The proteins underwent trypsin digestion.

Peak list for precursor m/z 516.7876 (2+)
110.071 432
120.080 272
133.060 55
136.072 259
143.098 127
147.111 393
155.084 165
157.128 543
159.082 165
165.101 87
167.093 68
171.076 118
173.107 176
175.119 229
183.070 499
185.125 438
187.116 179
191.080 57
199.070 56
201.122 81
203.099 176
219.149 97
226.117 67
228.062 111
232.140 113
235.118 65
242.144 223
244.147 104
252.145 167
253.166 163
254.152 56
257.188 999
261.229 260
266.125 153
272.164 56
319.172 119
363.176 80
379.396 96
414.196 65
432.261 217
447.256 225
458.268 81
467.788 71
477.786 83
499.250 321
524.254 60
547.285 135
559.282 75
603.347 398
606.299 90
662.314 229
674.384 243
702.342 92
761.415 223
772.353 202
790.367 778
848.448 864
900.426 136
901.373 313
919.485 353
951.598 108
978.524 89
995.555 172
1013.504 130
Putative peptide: IASSAGVSNVK
Est. probability: 99%
Other possibilities: none found
Mods: none
Error: -0.5 ppm
Explained intensity: 21%
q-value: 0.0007
Measured neutral mass: 1031.561 Da
Annotation: 147.111 is y1+, 447.256 is y4+, 603.347 is y6+, 674.384 is y7+, 761.415 is y8+, 848.448 is y9+, 919.485 is y10+, 272.164 is b3+, 254.152 is b3-H2O+